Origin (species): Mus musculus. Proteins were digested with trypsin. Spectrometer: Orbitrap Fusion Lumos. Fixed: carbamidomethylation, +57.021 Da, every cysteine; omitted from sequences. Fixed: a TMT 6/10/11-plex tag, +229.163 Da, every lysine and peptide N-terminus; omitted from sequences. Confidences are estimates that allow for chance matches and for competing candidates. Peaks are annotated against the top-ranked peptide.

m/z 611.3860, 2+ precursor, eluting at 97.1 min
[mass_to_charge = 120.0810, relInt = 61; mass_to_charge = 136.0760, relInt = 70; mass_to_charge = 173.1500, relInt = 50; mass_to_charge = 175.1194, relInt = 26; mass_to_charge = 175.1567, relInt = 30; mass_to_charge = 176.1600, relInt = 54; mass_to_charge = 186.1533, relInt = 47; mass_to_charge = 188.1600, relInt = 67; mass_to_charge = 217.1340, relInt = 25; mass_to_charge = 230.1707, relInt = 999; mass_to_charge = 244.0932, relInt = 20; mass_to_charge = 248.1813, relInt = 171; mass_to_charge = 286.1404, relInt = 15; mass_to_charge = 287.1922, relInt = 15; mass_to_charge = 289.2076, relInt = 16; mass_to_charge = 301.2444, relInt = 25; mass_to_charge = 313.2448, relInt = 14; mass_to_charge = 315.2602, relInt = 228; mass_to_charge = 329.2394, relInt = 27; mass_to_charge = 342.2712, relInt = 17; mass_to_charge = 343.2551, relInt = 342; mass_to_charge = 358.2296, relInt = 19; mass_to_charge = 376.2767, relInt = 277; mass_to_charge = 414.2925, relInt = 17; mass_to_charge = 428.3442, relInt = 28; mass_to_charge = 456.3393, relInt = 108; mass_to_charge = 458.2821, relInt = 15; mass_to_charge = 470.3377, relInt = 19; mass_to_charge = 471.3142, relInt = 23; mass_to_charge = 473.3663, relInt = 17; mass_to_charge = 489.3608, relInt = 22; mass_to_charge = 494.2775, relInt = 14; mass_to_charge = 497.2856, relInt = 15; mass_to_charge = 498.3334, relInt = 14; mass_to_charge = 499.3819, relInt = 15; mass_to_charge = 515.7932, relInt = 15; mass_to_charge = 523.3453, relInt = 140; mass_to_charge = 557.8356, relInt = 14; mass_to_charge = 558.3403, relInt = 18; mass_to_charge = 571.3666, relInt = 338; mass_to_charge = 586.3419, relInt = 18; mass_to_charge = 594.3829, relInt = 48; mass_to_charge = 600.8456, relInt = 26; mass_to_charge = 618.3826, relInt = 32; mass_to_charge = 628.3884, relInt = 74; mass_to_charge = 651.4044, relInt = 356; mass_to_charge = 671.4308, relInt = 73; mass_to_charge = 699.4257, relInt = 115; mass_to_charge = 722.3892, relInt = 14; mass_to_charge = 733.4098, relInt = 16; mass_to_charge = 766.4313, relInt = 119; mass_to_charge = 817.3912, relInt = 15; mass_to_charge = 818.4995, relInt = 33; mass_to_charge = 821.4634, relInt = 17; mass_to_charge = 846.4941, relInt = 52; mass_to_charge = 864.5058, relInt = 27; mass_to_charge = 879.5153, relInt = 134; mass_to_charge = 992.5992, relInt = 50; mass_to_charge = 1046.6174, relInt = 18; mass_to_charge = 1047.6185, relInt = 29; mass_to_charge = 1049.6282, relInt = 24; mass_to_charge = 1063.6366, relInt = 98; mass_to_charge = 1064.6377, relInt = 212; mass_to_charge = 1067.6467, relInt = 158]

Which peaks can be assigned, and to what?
[(120.0810, "imm. F"), (230.1707, "tag ion"), (244.0932, "DGA internal"), (286.1404, "LDG internal"), (315.2602, "a1"), (343.2551, "b1"), (376.2767, "y1"), (428.3442, "a2"), (456.3393, "b2"), (523.3453, "y2"), (571.3666, "b3"), (594.3829, "y3"), (628.3884, "b4"), (651.4044, "y4"), (671.4308, "a5"), (699.4257, "b5"), (766.4313, "y5"), (818.4995, "a6"), (846.4941, "b6"), (879.5153, "y6")]

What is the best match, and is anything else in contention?
1. LLDGAFK, firm